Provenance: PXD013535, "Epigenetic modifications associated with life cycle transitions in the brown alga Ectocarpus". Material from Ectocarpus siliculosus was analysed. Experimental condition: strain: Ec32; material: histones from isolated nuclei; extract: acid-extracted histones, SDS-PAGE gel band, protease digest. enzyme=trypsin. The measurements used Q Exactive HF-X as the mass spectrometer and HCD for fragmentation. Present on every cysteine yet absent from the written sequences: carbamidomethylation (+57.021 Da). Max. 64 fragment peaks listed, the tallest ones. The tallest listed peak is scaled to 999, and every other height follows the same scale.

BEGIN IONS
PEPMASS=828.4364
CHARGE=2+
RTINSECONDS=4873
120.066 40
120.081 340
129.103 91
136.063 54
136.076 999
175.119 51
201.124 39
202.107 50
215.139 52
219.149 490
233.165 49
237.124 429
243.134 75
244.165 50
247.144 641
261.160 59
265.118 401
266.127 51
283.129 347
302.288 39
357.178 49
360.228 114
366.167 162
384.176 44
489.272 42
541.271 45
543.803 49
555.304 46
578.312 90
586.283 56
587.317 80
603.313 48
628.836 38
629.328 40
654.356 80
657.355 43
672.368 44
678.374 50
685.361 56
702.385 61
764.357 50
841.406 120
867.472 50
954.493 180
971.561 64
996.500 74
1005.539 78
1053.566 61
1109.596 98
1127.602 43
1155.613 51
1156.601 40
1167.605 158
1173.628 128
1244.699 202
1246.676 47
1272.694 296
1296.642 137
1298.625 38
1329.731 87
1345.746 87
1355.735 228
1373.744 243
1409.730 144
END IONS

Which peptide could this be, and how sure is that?
VFLENVIRDSVTYT (confidence 99%)

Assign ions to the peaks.
120.07: y1
120.08: immonium F
136.08: immonium Y
201.12: int(VT)
215.14: int(LE-CO)
219.15: a2
233.17: int(FL-CO)
243.13: int(LE)
247.14: b2
261.16: int(FL)
265.12: y2-H2O
283.13: y2
357.18: int(LEN)
360.23: b3
366.17: y3-H2O
384.18: y3
489.27: b4
543.80: b9++
578.31: b10-H2O++
586.28: b5-NH3
587.32: b10++
603.31: b5
678.37: b12-H2O++
685.36: b6-NH3
702.39: b6
841.41: y7
954.49: y8
971.56: b8
1053.57: y9
1155.61: b10-H2O
1156.60: b10-NH3
1167.61: y10
1173.63: b10
1244.70: a11
1272.69: b11
1296.64: y11
1345.75: a12
1355.74: b12-H2O
1373.74: b12
1409.73: y12

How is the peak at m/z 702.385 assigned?
That's b6 at m/z 702.385, in other words the first 6 residues (VFLENV), charge 1+.

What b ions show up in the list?
b2, b3, b4, b5, b6, b8, b9, b10, b11 and b12.

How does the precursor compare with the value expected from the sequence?
Theoretical m/z 828.4356; mass error +1.0 ppm.